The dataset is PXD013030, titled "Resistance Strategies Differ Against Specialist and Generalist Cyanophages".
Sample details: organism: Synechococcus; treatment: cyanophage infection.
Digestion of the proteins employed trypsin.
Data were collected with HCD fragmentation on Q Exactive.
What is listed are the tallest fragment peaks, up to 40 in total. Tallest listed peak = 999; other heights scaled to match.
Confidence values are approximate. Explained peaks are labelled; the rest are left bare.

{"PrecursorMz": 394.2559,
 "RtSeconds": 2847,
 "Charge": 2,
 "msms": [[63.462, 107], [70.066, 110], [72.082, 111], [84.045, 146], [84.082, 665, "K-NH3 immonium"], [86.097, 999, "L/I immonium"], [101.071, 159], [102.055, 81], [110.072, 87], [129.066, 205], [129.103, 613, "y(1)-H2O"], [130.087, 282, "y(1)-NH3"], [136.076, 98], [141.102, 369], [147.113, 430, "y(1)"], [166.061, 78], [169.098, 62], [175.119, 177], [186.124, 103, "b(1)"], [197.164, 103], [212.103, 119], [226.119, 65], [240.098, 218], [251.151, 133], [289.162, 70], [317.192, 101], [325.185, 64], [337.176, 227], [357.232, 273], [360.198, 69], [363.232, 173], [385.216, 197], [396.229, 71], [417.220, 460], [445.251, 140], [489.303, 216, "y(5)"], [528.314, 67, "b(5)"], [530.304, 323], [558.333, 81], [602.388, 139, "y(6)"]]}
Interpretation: (cam)-KIAGTLK
ID confidence: tentative, 50%
Other candidates: K(cam)IAGTLK [speculative, 35%]